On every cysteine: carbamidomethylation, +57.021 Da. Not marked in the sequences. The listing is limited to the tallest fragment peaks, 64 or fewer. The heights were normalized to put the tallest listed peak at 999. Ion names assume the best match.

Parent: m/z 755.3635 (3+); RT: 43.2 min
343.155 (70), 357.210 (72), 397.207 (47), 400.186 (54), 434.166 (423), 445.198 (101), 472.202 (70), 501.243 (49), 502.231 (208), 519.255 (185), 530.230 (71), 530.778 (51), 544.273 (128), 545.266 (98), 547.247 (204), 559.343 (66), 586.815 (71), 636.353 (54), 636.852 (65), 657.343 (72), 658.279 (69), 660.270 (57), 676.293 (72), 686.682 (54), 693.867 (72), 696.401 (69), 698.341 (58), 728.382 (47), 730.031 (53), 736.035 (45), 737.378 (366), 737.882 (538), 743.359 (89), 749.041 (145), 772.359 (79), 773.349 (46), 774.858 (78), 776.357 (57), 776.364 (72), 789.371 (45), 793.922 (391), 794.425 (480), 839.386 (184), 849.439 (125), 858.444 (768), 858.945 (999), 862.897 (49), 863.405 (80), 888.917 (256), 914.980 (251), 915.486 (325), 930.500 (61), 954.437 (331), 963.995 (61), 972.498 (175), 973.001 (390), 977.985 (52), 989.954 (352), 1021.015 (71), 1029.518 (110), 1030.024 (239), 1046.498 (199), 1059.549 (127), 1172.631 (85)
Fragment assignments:
357.210,b4+
397.207,y3+
544.273,y4+
698.341,b7-H2O+
773.349,y6+
774.858,y12++
839.386,y13++
888.917,y14++
954.437,y15++
989.954,y16++
1046.498,y17++
Shortlist:
1. ATLAMVELEKEFENDFYSK: confident, 99%
PTMs: none
Matched intensity: 17%
Bonds covered: 9 of 18
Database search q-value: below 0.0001
Neutral mass: 2263.069 Da
Order not fixed by the main ion series: A1-T2, L8-E13, N14-D15, Y17-K19
Probable co-eluting peptide: GFNDIEISDVIEAYHEVAIK [z=3] - b4+ 434.166, b5+ 547.247, y5+ 559.343, b6+ 676.293, y6+ 696.401, b7+ 789.371, y8+ 930.500, y9+ 1059.549, y10+ 1172.631

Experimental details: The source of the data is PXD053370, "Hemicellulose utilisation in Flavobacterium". The specimen is from Flavobacterium sp. F52. Sample conditions: strain: DSM2064 (UW101); material: whole cells; medium: minimal A medium with glucose. Digest: trypsin. Recorded on Orbitrap Fusion.